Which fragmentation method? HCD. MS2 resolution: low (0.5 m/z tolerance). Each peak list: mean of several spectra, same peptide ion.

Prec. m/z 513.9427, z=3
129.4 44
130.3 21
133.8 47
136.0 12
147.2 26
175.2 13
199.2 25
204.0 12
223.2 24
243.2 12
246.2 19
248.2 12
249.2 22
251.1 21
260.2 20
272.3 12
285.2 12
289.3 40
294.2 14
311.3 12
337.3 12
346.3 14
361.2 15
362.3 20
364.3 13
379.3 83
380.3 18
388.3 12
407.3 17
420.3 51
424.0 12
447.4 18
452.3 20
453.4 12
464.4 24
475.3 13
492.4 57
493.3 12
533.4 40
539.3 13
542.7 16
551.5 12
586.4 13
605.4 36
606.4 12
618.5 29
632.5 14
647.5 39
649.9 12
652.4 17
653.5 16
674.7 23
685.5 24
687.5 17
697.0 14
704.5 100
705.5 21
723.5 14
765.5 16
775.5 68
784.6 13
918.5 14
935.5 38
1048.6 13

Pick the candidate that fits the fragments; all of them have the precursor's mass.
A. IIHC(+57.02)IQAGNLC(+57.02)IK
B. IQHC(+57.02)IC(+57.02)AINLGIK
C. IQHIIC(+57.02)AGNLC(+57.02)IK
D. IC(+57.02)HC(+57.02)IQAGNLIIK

IQHIIC(+57.02)AGNLC(+57.02)IK, listed as C. Matched b and y ions by option: 14 for A, 10 for B, 19 for C and 6 for D.

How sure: confident, 99%
Interpreted peaks: 147.2 [y1] | 260.2 [y2] | 420.3 [y3] | 533.4 [y4] | 647.5 [y5] | 704.5 [y6] | 775.5 [y7] | 388.3 [y7++] | 935.5 [y8] | 1048.6 [y9] | 649.9 [y11++] | 379.3 [b3] | 492.4 [b4] | 605.4 [b5] | 765.5 [b6] | 447.4 [b8++] | 918.5 [y8-NH3] | 361.2 [b3-H2O] | 362.3 [b3-NH3] | 475.3 [b4-NH3] | 464.4 [a4] | 380.3 [b3 iso1] | 493.3 [b4 iso1] | 606.4 [b5 iso1] | 705.5 [y6 iso1]